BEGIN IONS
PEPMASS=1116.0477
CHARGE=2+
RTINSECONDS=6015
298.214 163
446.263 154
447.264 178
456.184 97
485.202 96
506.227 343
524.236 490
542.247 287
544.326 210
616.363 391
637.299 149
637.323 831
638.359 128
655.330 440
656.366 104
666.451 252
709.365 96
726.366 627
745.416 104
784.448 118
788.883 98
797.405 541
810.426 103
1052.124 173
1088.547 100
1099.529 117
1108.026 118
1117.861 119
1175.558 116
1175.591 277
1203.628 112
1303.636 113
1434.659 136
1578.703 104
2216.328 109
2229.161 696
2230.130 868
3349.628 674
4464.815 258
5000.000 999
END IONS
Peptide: (pyro)-QLESTIAAM(ox)QADLDEAVGELK (90%)
Formula: C94H155N23O37S
Calculated mass: 2230.0675 Da
Explained intensity: 38%
Order not shown by the fragments: Q1-T5, M9-A11, D12-D14, A16-V17, G18-K21
Assignments: {"446.263": "y4", "616.363": "y6 +AV", "745.416": "y7 +E", "1088.547": "y10 +DLD", "1434.659": "y13 +M(ox)QA", "788.883": "y15²⁺ +AA", "542.247": "b5", "655.330": "b6 +I", "726.366": "b7 +A", "797.405": "b8 +A", "524.236": "b5-H2O", "637.323": "b6-H2O"}

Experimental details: The sample material stems from Adineta vaga. Experimental condition: material: whole animal soluble protein extract. Peptides were generated by digestion with trypsin. Acquisition instrument: timsTOF Pro.